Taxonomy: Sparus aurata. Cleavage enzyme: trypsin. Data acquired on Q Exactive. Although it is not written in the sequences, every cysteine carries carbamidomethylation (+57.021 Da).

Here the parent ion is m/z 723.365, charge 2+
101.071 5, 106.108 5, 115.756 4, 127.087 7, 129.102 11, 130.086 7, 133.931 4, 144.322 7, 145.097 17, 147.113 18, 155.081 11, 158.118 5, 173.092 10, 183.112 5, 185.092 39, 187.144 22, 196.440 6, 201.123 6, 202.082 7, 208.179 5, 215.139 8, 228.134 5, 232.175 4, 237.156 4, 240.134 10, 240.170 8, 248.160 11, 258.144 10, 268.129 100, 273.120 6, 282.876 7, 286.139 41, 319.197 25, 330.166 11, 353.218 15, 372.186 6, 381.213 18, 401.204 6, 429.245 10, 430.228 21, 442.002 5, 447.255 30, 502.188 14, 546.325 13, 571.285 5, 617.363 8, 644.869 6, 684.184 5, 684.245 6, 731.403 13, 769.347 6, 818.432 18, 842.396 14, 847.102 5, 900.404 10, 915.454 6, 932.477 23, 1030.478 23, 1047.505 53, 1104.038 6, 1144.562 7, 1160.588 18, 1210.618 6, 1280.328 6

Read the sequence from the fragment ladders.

From precursor m/z 723.365 and charge 2+, the neutral mass comes to 1444.715 Da.

y series, read from the C-terminus, beginning at water plus a proton (19.018):
y1 147.113: +128.095 = K
y2 248.160: +101.047 = T
y3 319.197: +71.037 = A
y4 447.255: +128.058 = Q
y5 546.325: +99.070 = V
y6 617.363: +71.038 = A
y7 731.403: +114.040 = N
y8 818.432: +87.029 = S
y9 932.477: +114.045 = N
y10 1047.505: +115.028 = D
y11 1160.588: +113.083 = L/I
Delta (MH+ - last y): 285.13 = possibly E + R, or V + W

For the b series, read from the N-terminus and start from a proton (1.007):
b2 185.092: +184.085 = possibly P + S
b3 286.139: +101.047 = T
b ion 900.404: +614.265 = a stretch of undetermined residues

Result: <gap 184.085>TLDNSNAVQATK, incomplete where a mass is shown. Mass does not tell L from I, so L stands for either.

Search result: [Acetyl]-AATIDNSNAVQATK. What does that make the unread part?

The gap of 184.085 is [Acetyl]-AA, calculated 184.085.
Total: 1444.716 Da calculated, 1444.715 Da from the precursor.

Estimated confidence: very high, 99%
Ions assigned: b3-H2O+ 268.129; y10+ 1047.505; b3+ 286.139; b2+ 185.092; y4+ 447.255; y3+ 319.197; y10-NH3+ 1030.478; y9+ 932.477; int(TI-CO) 187.144; y4-NH3+ 430.228; y8+ 818.432; y1+ 147.113; y11+ 1160.588; b4-H2O+ 381.213; int(AT-CO) 145.097; y5+ 546.325; y7+ 731.403; y2+ 248.160; y1-H2O+ 129.102; int(AT-H2O) 155.081; int(TID) 330.166; a3+ 258.144; y4-H2O+ 429.245; b9+ 900.404; int(AT) 173.092; int(TI) 215.139; y6+ 617.363; int(NS) 202.082; y1-NH3+ 130.086; y8-NH3++ 401.204; y9-NH3+ 915.454; int(SNA) 273.120; int(SNAV) 372.186; int(VQ) 228.134; imm(Q) 101.071